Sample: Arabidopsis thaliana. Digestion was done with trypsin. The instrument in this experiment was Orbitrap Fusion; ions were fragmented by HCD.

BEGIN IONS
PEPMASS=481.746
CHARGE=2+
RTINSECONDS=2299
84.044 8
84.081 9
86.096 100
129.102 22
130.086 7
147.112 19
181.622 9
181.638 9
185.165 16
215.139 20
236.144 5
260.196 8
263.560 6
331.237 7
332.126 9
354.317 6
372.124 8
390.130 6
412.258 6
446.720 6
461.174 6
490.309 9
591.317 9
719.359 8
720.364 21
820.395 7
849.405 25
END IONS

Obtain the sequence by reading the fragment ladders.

From precursor m/z 481.746 and charge 2+, the neutral mass comes to 961.477 Da.

y ladder, read from the C-terminal end, beginning with water plus a proton (19.018):
y1 147.112: +128.094 = K
y2 260.196: +113.084 = L/I
y3 331.237: +71.041 = A
y5 591.317: +260.080 = a gap that may be E + M (this step gives no order)
y6 720.364: +129.047 = E
y7 849.405: +129.041 = E
From the last y ion to the whole peptide (MH+): 113.08 = L/I

Result: LEE(260.080 Da)ALK, incomplete where a mass is shown. L stands for leucine or isoleucine, which have the same mass.

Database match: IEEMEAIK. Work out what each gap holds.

- ME: calculated 260.083, observed 260.080
The peptide's calculated mass is 961.479 Da.

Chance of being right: 0.99
Fragment matches: 84.044 Imm-E-H2O | 84.081 Imm-K-NH3 | 86.096 Imm-L/I | 129.102 y1-H2O | 130.086 y1-NH3 | 147.112 y1 | 215.139 a2 | 260.196 y2 | 331.237 y3 | 332.126 internal MEA | 591.317 y5 | 720.364 y6 | 849.405 y7